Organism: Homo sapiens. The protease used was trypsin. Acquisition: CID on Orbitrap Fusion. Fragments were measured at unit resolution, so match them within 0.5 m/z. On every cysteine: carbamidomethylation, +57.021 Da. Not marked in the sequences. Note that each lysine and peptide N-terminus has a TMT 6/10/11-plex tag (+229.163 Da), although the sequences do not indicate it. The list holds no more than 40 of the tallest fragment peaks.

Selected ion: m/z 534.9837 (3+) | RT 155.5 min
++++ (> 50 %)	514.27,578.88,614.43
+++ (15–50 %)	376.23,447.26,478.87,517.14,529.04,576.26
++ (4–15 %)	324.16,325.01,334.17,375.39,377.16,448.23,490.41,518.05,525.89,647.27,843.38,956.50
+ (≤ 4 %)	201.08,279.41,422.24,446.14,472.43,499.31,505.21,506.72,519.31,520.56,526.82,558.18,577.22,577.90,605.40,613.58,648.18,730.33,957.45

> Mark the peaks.
614.43 (b_9²⁺), 514.27 (b_7²⁺), 578.88 (b_8²⁺), 376.23 (y_1), 478.87 (b_6²⁺), 576.26 (y_3), 447.26 (y_2), 529.04 (p-H2O³⁺), 647.27 (y_4), 843.38 (b_5), 377.16 (y_1 iso1), 956.50 (b_6), 448.23 (y_2 iso1), 324.16 (y_4²⁺), 577.22 (y_3 iso1), 422.24 (b_5²⁺), 957.45 (b_6 iso1), 605.40 (b_9-H2O²⁺), 730.33 (b_4), 505.21 (b_7-H2O²⁺), 648.18 (y_4 iso1)

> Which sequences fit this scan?
EIEELLAEAK
Confidence: firm